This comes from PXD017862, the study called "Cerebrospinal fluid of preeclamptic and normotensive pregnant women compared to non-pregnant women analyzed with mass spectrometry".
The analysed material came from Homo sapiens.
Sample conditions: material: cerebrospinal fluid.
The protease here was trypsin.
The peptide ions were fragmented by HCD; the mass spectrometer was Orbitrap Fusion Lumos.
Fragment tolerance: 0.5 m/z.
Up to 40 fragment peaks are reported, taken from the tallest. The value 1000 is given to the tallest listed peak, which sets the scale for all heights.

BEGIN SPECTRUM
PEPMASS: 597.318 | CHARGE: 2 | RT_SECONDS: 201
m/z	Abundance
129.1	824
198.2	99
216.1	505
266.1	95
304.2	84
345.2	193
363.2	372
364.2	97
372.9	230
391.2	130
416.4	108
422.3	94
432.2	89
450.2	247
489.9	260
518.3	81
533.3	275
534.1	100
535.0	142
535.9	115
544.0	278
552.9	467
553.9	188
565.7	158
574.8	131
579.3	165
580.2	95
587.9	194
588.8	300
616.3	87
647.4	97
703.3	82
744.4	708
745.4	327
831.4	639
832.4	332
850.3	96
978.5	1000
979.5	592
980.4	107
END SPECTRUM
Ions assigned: 129.1 (b2); 198.2 (b3-H2O); 216.1 (b3); 304.2 (y2); 345.2 (b4-H2O); 363.2 (b4); 364.2 (b4 isotope); 416.4 (y7++); 432.2 (y3); 489.9 (y8++); 533.3 (y4); 534.1 (y4 isotope); 703.3 (y6); 744.4 (b8-H2O); 745.4 (b8-H2O isotope); 831.4 (y7); 832.4 (y7 isotope); 978.5 (y8); 979.5 (y8 isotope)
Interpretation: AGSFKVATQER (prob. 0.95)
Theoretical neutral mass: 1192.6200 Da
Backbone bonds with an ion: 7 of 10
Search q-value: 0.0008
Protein match: Ral-GDS-related protein (RGL4, Q8IZJ4)
Organism: Homo sapiens
Neutral mass: 1192.621 Da